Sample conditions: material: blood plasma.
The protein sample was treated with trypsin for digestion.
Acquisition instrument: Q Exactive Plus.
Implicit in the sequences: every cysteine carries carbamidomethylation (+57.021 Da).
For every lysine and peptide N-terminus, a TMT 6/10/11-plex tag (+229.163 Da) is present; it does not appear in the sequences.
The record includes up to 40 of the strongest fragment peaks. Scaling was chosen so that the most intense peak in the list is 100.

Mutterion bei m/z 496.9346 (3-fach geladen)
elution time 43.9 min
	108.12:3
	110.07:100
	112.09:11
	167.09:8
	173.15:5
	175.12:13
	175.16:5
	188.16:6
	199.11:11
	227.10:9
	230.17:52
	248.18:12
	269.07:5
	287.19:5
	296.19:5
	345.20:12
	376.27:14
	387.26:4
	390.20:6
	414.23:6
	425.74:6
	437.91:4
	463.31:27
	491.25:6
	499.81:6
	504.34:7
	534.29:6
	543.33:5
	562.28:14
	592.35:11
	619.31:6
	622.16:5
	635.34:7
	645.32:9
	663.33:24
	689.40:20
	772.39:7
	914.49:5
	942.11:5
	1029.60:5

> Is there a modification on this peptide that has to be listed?
The answer is no.

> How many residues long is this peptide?
Number of residues: 9.

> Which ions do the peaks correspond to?
376.27 → y1
463.31 → y2
592.35 → y3
689.40 → y4
345.20 → y4^2
390.20 → b1
491.25 → b2
562.28 → b3
663.33 → b4
645.32 → b4-H2O
534.29 → a3
635.34 → a4
199.11 → PE-CO internal
227.10 → PE internal
110.07 → imm. H
230.17 → tag ion

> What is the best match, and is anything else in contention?
1. CTATHPESK (99%)

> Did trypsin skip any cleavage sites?
None.

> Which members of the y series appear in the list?
y1, y2, y3 and y4.